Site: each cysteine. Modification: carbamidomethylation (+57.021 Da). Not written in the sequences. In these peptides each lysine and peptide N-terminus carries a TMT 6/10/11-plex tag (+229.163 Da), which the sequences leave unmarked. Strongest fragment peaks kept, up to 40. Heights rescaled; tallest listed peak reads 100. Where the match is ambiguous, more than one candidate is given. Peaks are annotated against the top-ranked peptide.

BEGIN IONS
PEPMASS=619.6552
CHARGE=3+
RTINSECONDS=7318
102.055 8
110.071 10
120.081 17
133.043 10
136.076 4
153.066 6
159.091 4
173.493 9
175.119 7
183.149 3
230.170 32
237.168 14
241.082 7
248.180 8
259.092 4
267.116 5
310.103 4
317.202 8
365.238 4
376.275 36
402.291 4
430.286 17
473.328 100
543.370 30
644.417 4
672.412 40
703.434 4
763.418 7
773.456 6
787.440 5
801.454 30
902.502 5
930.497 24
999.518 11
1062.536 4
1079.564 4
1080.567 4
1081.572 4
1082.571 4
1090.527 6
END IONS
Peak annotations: 376.275 -> y1; 473.328 -> y2; 237.168 -> y2++; 317.202 -> b1; 430.286 -> b2; 543.370 -> b3; 672.412 -> b4; 801.454 -> b5; 930.497 -> b6; 1090.527 -> b7; 703.434 -> y4-CH4SO; 402.291 -> a2; 644.417 -> a4; 773.456 -> a5; 902.502 -> a6; 1062.536 -> a7; 241.082 -> internal-EE-H2O; 259.092 -> internal-EE; 102.055 -> immonium E; 120.081 -> immonium F; 133.043 -> immonium C(cam); 230.170 -> whole tag
Candidate sequences: {"SILEEECM[Oxidation]FPK": 0.99}
Mods: oxidation on M8; Molecular formula: C76[13C]8H135N15[15N]2O25S2; Calculated mass: 1855.9466 Da; Error: -1.5 ppm; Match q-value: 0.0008; Termini: one end was not made by the enzyme; Order not fixed by the main ion series: M8-F9

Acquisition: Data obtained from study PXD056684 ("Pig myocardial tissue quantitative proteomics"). Organism of origin: Sus scrofa domesticus. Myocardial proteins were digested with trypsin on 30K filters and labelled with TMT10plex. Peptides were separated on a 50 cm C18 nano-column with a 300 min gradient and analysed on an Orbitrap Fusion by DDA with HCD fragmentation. The proteins underwent trypsin digestion. Measured on Orbitrap Fusion (HCD).